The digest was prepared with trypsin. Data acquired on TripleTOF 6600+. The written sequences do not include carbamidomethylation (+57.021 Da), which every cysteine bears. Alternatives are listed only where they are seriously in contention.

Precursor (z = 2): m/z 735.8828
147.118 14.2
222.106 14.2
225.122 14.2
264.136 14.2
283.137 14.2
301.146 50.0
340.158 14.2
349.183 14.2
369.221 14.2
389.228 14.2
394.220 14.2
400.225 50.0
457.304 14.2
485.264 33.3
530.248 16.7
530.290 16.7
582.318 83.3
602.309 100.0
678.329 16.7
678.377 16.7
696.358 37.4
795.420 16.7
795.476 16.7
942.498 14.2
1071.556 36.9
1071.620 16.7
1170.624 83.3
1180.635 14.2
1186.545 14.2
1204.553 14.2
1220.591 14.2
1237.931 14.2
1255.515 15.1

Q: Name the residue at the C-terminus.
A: It is lysine (K).

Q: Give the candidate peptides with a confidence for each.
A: DGKVEFVNPPPGSK
Certainty: confident

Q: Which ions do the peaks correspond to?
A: b3-H2O at 283.137, b3 at 301.146, int. PPPG at 349.183, b4 at 400.225, y5 at 485.264, y6 at 582.318, y13++ at 678.377, y7 at 696.358, y8 at 795.420, y9 at 942.498, y10 at 1071.556, y11 at 1170.624, b12-NH3 at 1220.591

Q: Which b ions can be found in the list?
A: b3 and b4.

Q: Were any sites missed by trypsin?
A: Uncut after K3; total 1.

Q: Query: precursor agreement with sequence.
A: The calculated value is m/z 735.8830, and the resulting error is -0.3 ppm.

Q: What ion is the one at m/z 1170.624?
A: The peak at m/z 1170.624 is the ion y11, which here means the last 11 residues (VEFVNPPPGSK), charge 1+.